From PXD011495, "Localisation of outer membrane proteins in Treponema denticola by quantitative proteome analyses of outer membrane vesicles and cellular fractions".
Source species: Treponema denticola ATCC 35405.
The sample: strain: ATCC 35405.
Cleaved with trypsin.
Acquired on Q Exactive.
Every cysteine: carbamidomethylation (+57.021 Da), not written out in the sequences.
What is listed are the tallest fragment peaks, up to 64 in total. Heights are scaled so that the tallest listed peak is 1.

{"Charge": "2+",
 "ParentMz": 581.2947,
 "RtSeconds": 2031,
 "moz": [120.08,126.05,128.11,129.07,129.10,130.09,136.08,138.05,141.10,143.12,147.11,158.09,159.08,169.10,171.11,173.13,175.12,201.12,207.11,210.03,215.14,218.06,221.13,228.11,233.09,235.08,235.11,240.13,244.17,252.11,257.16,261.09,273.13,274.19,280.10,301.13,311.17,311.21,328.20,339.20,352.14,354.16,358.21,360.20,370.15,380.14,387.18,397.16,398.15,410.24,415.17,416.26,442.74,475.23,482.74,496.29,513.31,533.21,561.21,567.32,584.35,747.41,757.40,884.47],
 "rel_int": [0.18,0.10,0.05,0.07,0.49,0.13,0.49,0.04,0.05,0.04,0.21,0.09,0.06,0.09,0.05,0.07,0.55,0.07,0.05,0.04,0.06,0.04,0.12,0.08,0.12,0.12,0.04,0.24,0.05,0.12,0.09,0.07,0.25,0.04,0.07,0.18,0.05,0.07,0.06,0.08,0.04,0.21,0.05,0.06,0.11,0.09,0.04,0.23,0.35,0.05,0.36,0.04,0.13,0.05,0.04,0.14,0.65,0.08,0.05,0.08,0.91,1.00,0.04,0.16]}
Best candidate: YNHYAPAAVR (very strong)
Mods: none; Calculated monoisotopic mass: 1160.5727 Da; Share of listed intensity explained: 69%; From protein: Glycine cleavage system P protein, subunit 1 (gcvP1, Q73M84); Species: Treponema denticola
Annotated peaks: 136.08 (imm Y), 141.10 (int. AP-CO), 143.12 (int. AV-CO), 158.09 (y1-NH3), 169.10 (int. AP), 171.11 (int. AV), 175.12 (y1), 207.11 (int. YA-CO), 235.11 (int. YA), 240.13 (int. APA), 252.11 (int. NH), 257.16 (y5++), 261.09 (b2-NH3), 273.13 (int. HY-CO), 274.19 (y2), 301.13 (int. HY), 311.17 (int. APAA), 328.20 (y3-NH3), 339.20 (int. PAAV), 387.18 (a3), 397.16 (b3-H2O), 398.15 (b3-NH3), 415.17 (b3), 416.26 (y4), 442.74 (y8++), 496.29 (y5-NH3), 513.31 (y5), 561.21 (b4-NH3), 567.32 (y6-NH3), 584.35 (y6), 747.41 (y7), 884.47 (y8)